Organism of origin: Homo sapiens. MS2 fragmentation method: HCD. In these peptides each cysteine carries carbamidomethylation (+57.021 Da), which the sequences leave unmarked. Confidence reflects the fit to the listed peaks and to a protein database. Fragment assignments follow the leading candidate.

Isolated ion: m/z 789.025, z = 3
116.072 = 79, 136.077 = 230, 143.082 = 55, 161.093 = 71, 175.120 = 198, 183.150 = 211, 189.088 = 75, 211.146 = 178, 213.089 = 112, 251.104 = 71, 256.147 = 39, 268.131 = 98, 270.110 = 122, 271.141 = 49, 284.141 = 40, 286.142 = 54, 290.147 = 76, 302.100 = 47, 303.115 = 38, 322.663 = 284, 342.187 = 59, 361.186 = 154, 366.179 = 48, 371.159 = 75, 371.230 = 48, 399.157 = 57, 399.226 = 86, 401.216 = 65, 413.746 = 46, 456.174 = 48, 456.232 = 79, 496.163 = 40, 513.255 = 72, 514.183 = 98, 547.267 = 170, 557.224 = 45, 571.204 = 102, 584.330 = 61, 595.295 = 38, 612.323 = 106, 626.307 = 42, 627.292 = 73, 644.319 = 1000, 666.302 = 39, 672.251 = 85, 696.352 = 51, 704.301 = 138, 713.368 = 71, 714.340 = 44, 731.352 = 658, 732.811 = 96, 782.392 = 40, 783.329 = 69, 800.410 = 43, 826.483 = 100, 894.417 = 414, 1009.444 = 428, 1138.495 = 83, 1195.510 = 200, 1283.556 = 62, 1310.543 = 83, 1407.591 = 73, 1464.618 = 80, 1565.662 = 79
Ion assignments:
m/z 136.077: immonium Y
m/z 161.093: a2+
m/z 175.120: y1+
m/z 183.150: internal PI-CO
m/z 189.088: b2+
m/z 211.146: internal PI
m/z 213.089: internal PD
m/z 251.104: internal YS
m/z 256.147: internal PW-CO
m/z 268.131: b3-H2O+
m/z 270.110: internal GPD
m/z 271.141: internal NGV
m/z 284.141: internal PW
m/z 286.142: b3+
m/z 290.147: y2+
m/z 302.100: internal DGE
m/z 303.115: internal MNG
m/z 322.663: y5++
m/z 342.187: internal PIM
m/z 361.186: y3+
m/z 366.179: y6++
m/z 371.159: internal TGPD
m/z 371.230: a4+
m/z 399.157: internal PDGE
m/z 399.226: b4+
m/z 456.232: internal PIMN
m/z 513.255: internal PIMNG
m/z 514.183: internal PDGED
m/z 547.267: y4+
m/z 612.323: internal PIMNGV
m/z 626.307: b6-H2O+
m/z 704.301: y12++
m/z 731.352: y6+
m/z 732.811: y13++
m/z 782.392: b8-H2O+
m/z 783.329: y14++
m/z 800.410: b8+
m/z 894.417: y7+
m/z 1009.444: y8+
m/z 1138.495: y9+
m/z 1195.510: y10+
m/z 1310.543: y11+
m/z 1407.591: y12+
m/z 1464.618: y13+
m/z 1565.662: y14+
Top candidate: STPIMNGVTGPDGEDYSPWADR
Chance of being right: 99%
Modified residues: none
Molecular formula: C101H149N27O37S
Cleavages seen: 17 of 21
Protein: BAR/IMD domain-containing adapter protein 2 (BAIAP2, Q9UQB8)
Neutral mass: 2364.053 Da
Residues whose order the peaks leave open: S1-T2, M5-V8